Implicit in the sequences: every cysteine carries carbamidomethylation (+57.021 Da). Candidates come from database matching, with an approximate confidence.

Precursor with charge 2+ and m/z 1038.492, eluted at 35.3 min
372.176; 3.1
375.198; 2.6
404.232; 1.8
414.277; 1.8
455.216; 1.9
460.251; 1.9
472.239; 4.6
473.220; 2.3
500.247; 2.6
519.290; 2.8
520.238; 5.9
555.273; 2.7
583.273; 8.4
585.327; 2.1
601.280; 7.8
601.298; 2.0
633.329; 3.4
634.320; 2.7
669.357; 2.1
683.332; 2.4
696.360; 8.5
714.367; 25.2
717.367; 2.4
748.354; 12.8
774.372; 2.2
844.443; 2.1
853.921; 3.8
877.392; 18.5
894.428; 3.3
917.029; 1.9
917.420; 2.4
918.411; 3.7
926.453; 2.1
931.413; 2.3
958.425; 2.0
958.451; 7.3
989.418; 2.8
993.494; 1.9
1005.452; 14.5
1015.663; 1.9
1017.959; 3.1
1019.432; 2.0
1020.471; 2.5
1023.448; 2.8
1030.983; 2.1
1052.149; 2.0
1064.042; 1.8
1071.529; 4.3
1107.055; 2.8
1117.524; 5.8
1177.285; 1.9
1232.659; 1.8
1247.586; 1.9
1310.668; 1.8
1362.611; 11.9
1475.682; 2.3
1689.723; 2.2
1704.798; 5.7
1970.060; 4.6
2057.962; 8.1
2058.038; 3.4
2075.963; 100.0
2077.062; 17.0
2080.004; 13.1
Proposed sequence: ELETQIS[+27.9949]ELQEDLESER (90%)
Matched intensity: 63%
Residues the ladder does not order: E1-L2, E14-R17
Fragment matches: 520.238 (y4), 633.329 (y5), 748.354 (y6), 877.392 (y7), 1005.452 (y8), 1247.586 (y10), 1362.611 (y11), 1475.682 (y12), 1704.798 (y14), 917.420 (y15^2), 372.176 (b3), 473.220 (b4), 601.280 (b5), 714.367 (b6), 958.425 (b8), 1071.529 (b9), 455.216 (b4-18), 583.273 (b5-18), 696.360 (b6-18), 2075.963 (parent), 472.239 (internal LETQ)

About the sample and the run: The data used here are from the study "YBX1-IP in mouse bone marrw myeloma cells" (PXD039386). The sample was taken from Mus musculus. Proteins were subjected to digestion with trypsin. The measurements used Q Exactive HF as the mass spectrometer and CID for fragmentation.